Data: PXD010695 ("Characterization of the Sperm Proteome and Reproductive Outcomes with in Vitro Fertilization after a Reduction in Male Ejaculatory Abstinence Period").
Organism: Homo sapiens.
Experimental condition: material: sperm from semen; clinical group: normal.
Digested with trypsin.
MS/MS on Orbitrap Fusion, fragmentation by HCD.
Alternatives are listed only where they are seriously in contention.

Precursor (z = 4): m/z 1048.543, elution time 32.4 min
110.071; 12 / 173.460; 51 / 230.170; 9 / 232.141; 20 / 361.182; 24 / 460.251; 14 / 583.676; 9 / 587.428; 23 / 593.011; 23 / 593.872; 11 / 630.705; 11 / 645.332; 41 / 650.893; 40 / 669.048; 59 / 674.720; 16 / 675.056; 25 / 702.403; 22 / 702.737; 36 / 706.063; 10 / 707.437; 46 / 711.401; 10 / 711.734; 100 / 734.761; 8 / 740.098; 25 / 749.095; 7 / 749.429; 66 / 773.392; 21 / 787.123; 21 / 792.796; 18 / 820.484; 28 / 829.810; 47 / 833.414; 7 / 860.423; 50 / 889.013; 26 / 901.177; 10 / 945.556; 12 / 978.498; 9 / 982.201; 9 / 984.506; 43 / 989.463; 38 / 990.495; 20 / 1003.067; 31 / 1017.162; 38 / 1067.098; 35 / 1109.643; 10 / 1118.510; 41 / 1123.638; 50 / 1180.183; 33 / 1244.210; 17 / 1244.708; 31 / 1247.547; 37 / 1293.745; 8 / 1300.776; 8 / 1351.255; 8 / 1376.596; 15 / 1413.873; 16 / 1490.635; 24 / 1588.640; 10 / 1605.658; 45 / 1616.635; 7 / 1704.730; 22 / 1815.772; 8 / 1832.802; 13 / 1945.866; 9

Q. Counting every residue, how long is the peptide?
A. The peptide has 32 residues.

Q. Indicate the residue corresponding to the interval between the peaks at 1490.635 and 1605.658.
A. That is a gap of 115.023, so it matches aspartate (D) (residue mass 115.027).

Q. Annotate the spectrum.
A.
232.141: y2
361.182: y3
460.251: y4
645.332: y6
773.392: y7
860.423: y8
989.463: y9
1118.510: y10
1247.547: y11
1376.596: y12
1490.635: y13
1605.658: y14
1704.730: y15
1832.802: y16
1945.866: y17
587.428: b1
593.872: b6 2+
1300.776: b7
650.893: b7 2+
1413.873: b8
707.437: b8 2+
820.484: b10 2+
889.013: b11 2+
593.011: b11 3+
945.556: b12 2+
630.705: b12 3+
1003.067: b13 2+
669.048: b13 3+
1067.098: b14 2+
711.734: b14 3+
1123.638: b15 2+
749.429: b15 3+
1180.183: b16 2+
787.123: b16 3+
1244.210: b17 2+
829.810: b17 3+
1293.745: b18 2+
1351.255: b19 2+
901.177: b19 3+
982.201: b21 3+
1588.640: y14-NH3
1815.772: y16-NH3
110.071: immonium H
230.170: tag ion
1244.708: b17 2+ 13C

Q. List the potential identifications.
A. (+229.16)-K(+229.16)PLNFQNLPEHLDQLLQVDNEEEESQGQVEGR
Posterior probability: 99%

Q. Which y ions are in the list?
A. y2, y3, y4, y6, y7, y8, y9, y10, y11, y12, y13, y14, y15, y16 and y17.

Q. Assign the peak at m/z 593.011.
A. m/z 593.011, ion b11 3+, the first 11 residues (KPLNFQNLPEH), charge 3+.